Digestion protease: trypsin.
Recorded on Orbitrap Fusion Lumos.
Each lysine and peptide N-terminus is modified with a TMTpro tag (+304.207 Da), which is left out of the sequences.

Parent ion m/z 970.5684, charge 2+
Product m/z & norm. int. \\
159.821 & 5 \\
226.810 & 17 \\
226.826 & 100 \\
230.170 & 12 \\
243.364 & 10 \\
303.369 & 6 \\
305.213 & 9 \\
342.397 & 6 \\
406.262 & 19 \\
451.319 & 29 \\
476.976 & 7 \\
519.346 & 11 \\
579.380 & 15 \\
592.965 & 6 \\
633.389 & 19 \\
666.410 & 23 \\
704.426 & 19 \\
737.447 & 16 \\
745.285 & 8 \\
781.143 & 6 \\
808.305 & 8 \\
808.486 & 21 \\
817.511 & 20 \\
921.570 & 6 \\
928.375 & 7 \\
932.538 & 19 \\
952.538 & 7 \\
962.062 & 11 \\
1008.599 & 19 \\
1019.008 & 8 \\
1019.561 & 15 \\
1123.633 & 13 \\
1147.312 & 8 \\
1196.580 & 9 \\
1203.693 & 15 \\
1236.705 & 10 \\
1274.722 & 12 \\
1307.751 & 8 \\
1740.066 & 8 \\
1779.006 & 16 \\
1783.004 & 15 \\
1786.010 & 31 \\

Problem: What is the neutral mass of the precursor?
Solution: The expression (m/z − 1.00728) × 2 evaluates to 1939.122 Da.

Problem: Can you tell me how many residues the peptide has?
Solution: The peptide has 14 residues.

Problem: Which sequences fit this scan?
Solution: TLNAIDSLAASGAK - 0.99

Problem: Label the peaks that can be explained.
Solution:
- tag ion, 305.213
- b1, 406.262
- y1, 451.319
- b2, 519.346
- y3, 579.380
- b3, 633.389
- y4, 666.410
- b4, 704.426
- y5, 737.447
- y6, 808.486
- b5, 817.511
- y7, 921.570
- b6, 932.538
- p-NH3 2+, 962.062
- y8, 1008.599
- b7, 1019.561
- y9, 1123.633
- b9, 1203.693
- y10, 1236.705
- b10, 1274.722
- y11, 1307.751